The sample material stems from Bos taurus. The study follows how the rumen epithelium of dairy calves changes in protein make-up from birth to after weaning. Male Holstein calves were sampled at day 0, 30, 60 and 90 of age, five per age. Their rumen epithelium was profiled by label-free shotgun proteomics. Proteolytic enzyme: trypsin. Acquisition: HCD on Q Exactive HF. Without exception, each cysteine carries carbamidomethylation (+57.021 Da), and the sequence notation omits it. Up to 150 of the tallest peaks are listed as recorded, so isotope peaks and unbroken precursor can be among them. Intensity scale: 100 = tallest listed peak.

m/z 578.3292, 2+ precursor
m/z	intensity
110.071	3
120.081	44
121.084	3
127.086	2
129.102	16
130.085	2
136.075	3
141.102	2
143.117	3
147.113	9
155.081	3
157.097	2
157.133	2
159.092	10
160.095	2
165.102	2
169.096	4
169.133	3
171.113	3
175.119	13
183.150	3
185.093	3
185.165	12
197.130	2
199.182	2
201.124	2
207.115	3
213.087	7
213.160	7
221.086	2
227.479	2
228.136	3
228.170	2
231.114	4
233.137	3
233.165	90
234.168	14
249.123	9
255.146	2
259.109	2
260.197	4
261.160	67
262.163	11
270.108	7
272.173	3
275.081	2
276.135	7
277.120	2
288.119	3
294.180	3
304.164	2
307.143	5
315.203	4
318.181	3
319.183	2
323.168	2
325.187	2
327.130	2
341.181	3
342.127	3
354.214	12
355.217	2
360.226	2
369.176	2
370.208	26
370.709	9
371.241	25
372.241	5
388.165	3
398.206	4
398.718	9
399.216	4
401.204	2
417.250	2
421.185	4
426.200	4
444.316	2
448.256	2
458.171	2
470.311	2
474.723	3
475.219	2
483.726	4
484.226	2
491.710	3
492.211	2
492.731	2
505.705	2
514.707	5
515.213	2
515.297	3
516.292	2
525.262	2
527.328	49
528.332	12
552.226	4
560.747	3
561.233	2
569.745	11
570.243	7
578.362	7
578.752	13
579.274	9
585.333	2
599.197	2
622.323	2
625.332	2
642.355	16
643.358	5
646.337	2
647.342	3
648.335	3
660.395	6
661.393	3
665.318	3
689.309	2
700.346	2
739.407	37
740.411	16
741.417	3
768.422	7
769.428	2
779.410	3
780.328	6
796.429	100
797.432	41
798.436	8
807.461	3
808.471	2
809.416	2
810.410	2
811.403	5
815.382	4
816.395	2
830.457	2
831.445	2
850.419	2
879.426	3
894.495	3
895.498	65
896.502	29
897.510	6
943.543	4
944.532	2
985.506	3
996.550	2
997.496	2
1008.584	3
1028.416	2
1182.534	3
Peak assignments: y1 +R = 175.119; y3 +PV = 371.241; y4 +V = 470.311; y5 +G = 527.328; y6 +D = 642.355; y7 +P = 739.407; y7++ = 370.208; y8 +G = 796.429; y8++ = 398.718; y9 +V = 895.498; y9++ = 448.256; y10 +L = 1008.584; b2 +FL = 261.160; b3 +V = 360.226; b4 +G = 417.250; y3-NH3 = 354.214; y6-NH3 = 625.332; y8-NH3 = 779.410; a2 = 233.165; internal GP-CO = 127.086; internal VG-CO = 129.102; internal GP = 155.081; internal VG = 157.097; internal VP-CO = 169.133; internal PD-CO = 185.093; internal LV-CO = 185.165; internal VP = 197.130; internal PD = 213.087; internal LV = 213.160; internal GPD = 270.108; internal GPDG = 327.130; internal VGPD = 369.176; F immonium = 120.081; F immonium M+1 = 121.084; a2 M+1 = 234.168; b2 M+1 = 262.163; y3-NH3 M+1 = 355.217; y7++ M+1 = 370.709; y3 M+1 = 372.241; y8++ M+1 = 399.216; y5 M+1 = 528.332; y6 M+1 = 643.358; y7 M+1 = 740.411; y7 M+2 = 741.417; y8 M+1 = 797.432; y8 M+2 = 798.436; y9 M+1 = 896.502; y9 M+2 = 897.510
First choice: FLVGPDGVPVR
Assignment confidence: 0.99
Also possible: none
Modified residues: none | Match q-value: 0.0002 | From protein: Glutathione peroxidase 1 (GPX1, P00435) | Residues: 170-180 | Protein's organism: Bos taurus | Residues the ladder does not order: P9-V10
Probably mixed in: VKPAPDETSFSEALLK, charge 3, m/z 577.98; its peaks: y1 = 147.113; b2 = 228.170; y2 = 260.197; y4 = 444.316; y6 = 660.395; y7 = 807.461; y8 = 894.495